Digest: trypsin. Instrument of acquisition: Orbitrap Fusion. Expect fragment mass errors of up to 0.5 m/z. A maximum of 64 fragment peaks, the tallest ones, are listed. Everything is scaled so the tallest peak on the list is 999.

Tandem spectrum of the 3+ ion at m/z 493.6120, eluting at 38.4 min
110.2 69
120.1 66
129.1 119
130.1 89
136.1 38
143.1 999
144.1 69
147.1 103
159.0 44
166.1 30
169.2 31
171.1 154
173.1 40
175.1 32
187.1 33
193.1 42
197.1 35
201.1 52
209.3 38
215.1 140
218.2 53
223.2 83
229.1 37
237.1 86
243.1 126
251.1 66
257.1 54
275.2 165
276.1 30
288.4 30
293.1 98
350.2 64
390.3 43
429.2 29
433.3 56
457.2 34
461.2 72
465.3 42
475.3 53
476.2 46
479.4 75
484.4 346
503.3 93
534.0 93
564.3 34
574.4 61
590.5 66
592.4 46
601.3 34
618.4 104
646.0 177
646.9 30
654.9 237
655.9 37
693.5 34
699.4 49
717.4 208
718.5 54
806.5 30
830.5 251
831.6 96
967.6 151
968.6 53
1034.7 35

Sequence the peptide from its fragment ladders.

The precursor at m/z 493.6120, charge 3+, has a neutral mass of 1477.814 Da.

The y series is read from the C-terminus and starts from water plus a proton (19.018):
y1 147.1: +128.1 = K/Q
y2 218.2: +71.1 = A
y3 275.2: +57.0 = G
y4 390.3: +115.1 = D
y5 503.3: +113.0 = L/I
y6 618.4: +115.1 = D
y7 717.4: +99.0 = V
y8 830.5: +113.1 = L/I
y9 967.6: +137.1 = H
Intact peptide (MH+) less the final y ion: 511.2 = a gap that this step does not resolve

The steps fix {511.2}HLVDLDGA(K/Q), where a mass stands for residues that they leave open. Each L may be isoleucine.

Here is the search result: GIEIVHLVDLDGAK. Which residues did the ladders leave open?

GIEIV weighs 511.301, for the gap of 511.2.
Peptide mass: 1477.814 Da (calculated).

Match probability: 0.99
Peaks accounted for: imm(H) = 110.2, y1-H2O = 129.1, a2 = 143.1, y1 = 147.1, b2 = 171.1, y2 = 218.2, y3 = 275.2, y4 = 390.3, y9++ = 484.4, y5 = 503.3, y10++ = 534.0, y11++ = 590.5, y6-NH3 = 601.3, y6 = 618.4, y12-H2O++ = 646.0, y12++ = 654.9, y7 = 717.4, y7 13C = 718.5, y8 = 830.5, y8 13C = 831.6, y9 = 967.6, y9 13C = 968.6